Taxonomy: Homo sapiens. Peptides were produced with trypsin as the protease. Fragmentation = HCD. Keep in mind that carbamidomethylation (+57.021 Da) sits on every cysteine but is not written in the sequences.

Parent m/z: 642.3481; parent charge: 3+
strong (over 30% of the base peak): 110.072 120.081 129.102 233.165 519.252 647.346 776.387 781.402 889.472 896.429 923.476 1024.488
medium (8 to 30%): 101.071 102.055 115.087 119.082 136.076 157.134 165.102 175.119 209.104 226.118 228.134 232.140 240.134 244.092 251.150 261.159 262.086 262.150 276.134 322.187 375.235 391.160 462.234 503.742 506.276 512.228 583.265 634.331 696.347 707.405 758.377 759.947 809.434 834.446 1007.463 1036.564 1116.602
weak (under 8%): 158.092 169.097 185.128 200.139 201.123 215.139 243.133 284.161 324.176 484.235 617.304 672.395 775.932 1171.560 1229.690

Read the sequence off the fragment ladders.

Neutral mass 1924.022 Da (precursor m/z 642.3481, 3+).

We read the y series from the C-terminus, starting from water plus a proton (19.018):
y1 175.119: +156.101 = R
y2 232.140: +57.021 = G
y4 462.234: +230.094 = a gap that fits E + T, or M + V (order open)
y5 519.252: +57.018 = G
y6 647.346: +128.094 = K
y7 776.387: +129.041 = E
y8 889.472: +113.085 = L/I
y10 1116.602: +227.130 = a gap that fits A + R, or L/I + N, or Q + V (order open)
y11 1229.690: +113.088 = L/I
Taking the last y ion from MH+ leaves 695.34 = unidentified residues

b series (read from the N-terminus; start 1.007, a proton):
b2 262.086: +261.079 = a gap that fits C(+57.02) + T, or M(+15.99) + N (order open)
b4 512.228: +250.142 = a gap that fits H + L/I (order open)
b5 583.265: +71.037 = A
b6 696.347: +113.082 = L/I
b7 809.434: +113.087 = L/I
b8 923.476: +114.042 = N
b9 1036.564: +113.088 = L/I

Sequence with mass gaps: [gap 261.079][gap 250.142]ALLNLLEKG[gap 230.094]GR. Leu and Ile weigh the same, so both are written L.

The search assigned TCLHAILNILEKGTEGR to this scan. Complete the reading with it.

TC(cam) accounts for the 261.079 gap (calc. 261.078).
LH accounts for the 250.142 gap (calc. 250.143).
TE accounts for the 230.094 gap (calc. 230.090).
Peptide mass: 1924.020 Da (calculated).

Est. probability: 99%
Peak labels:
Imm-E: 102.055
Imm-H: 110.072
y1-NH3: 158.092
y1: 175.119
y2: 232.140
b2: 262.086
internal LHA: 322.187
y6 2+: 324.176
y4: 462.234
a4: 484.235
b4: 512.228
y5: 519.252
b5: 583.265
y6: 647.346
b6: 696.347
y13 2+: 707.405
y7-H2O: 758.377
y14 2+: 775.932
y7: 776.387
b7: 809.434
y8: 889.472
b8: 923.476
b9: 1036.564
y10: 1116.602
y11: 1229.690